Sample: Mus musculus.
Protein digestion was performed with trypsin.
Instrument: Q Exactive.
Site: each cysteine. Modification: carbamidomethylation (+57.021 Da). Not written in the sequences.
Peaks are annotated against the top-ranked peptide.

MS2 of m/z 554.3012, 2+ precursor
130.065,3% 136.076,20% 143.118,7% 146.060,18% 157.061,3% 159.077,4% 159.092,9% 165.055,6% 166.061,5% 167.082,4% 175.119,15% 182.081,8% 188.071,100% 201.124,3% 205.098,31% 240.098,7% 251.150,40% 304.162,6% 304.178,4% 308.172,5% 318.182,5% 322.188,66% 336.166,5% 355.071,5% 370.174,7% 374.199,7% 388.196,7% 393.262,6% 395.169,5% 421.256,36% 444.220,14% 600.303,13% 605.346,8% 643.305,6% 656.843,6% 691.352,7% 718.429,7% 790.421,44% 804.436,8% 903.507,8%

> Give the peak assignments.
159.092 = immonium W, 205.098 = y_1, 251.150 = b_2, 304.178 = b_3-H2O, 308.172 = HAV internal, 318.182 = y_2, 322.188 = b_3, 370.174 = PSQG internal, 393.262 = a_4, 421.256 = b_4, 605.346 = b_6, 790.421 = b_8, 903.507 = b_9

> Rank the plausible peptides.
LHAVPSQGLW (confidence 99%)